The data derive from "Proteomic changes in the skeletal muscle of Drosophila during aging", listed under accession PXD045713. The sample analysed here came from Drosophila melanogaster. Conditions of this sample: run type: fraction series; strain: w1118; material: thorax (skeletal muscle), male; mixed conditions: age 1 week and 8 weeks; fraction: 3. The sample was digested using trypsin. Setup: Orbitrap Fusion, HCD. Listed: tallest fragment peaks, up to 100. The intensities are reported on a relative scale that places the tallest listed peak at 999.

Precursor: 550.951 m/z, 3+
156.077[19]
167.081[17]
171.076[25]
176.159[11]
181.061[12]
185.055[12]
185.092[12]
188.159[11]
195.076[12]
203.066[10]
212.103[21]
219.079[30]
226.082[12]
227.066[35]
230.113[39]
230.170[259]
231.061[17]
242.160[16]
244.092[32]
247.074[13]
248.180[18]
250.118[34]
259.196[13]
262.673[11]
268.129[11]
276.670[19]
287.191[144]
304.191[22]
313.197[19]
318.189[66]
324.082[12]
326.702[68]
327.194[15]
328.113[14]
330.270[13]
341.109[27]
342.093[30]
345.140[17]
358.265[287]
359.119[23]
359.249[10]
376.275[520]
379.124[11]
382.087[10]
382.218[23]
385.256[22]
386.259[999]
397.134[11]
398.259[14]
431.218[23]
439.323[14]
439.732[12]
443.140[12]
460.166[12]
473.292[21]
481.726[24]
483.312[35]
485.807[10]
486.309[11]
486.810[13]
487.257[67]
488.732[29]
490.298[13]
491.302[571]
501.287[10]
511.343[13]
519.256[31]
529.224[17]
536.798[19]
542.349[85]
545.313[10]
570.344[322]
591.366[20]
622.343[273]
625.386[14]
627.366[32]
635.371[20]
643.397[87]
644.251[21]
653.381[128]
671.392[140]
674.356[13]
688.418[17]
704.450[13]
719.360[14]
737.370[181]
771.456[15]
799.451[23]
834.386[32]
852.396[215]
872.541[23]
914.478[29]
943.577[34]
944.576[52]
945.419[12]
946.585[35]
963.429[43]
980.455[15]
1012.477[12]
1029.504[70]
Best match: [+229.1629]-GVPSTQDDMDK[+229.1629]
Chance of being right: 99%
Other candidates: n/a
Mods: a TMT 6/10/11-plex tag on the N-terminus and a TMT 6/10/11-plex tag on K11; Chemical formula: C63[13C]8H117N15[15N]2O25S; Calculated monoisotopic mass: 1649.8336 Da; Source protein: LD30155p (lost, Q9VN21); Measured neutral mass: 1649.831 Da; Order taken from the database: none
Fragment assignments: 386.259 is b2, 491.302 is y2, 376.275 is y1, 570.344 is b4, 358.265 is a2, 622.343 is y3, 230.170 is intact tag, 852.396 is y5, 737.370 is y4, 287.191 is b1, 671.392 is b5, 653.381 is b5-H2O, 643.397 is a5, 542.349 is a4, 1029.504 is b8, 963.429 is y6-NH3, 230.113 is int. TQ, 483.312 is b3, 834.386 is y5-H2O, 244.092 is int. QD, 219.079 is int. DM-CO, 914.478 is b7, 481.726 is y6-H2O++, 359.119 is int. QDD, 799.451 is b6, 212.103 is int. TQ-H2O, 473.292 is y2-H2O, 644.251 is int. PSTQDD, 167.081 is int. PS-H2O, 345.140 is int. TQD, 231.061 is int. DD, 529.224 is int. PSTQD, 771.456 is a6, 980.455 is y6, 719.360 is y4-H2O, 259.196 is a1, 247.074 is int. DM, 1012.477 is b8-NH3, 185.092 is int. PS, 460.166 is int. TQDD, 359.249 is y1-NH3, 203.066 is int. DD-CO